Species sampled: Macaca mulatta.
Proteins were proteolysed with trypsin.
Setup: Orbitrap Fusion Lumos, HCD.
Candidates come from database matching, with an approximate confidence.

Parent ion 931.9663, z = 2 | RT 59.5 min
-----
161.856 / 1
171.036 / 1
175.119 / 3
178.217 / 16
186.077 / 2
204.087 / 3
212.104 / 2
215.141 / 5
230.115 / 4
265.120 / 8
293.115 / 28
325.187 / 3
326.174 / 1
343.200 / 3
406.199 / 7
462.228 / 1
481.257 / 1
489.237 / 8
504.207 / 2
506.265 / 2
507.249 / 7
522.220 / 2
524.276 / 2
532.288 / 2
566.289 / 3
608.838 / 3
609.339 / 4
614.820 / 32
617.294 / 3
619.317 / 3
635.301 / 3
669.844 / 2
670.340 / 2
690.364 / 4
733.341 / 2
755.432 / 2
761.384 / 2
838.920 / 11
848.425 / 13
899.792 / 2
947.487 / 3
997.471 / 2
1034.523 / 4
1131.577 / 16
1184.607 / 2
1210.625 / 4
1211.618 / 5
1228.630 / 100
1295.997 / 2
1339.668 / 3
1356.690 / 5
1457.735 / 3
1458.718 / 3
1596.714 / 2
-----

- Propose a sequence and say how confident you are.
  YELTQPPSVSAASGQTAR (99%)

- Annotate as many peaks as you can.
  {"175.119": "y1", "212.104": "int TQ-H2O", "215.141": "int LT", "230.115": "int TQ", "265.120": "a2", "293.115": "b2", "325.187": "int LTQ-H2O", "343.200": "int LTQ", "406.199": "b3", "489.237": "b4-H2O", "507.249": "b4", "532.288": "y5", "566.289": "y12^2+", "614.820": "y13^2+", "617.294": "b5-H2O", "619.317": "y6", "635.301": "b5", "669.844": "y14-H2O^2+", "670.340": "y14-NH3^2+", "761.384": "y8", "848.425": "y9", "947.487": "y10", "1034.523": "y11", "1131.577": "y12", "1210.625": "y13-H2O", "1211.618": "y13-NH3", "1228.630": "y13", "1339.668": "y14-NH3", "1356.690": "y14", "1457.735": "y15"}

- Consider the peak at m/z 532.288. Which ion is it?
  Ion: y5. m/z: 532.288. Corresponds to the last 5 residues (GQTAR), charge 1+.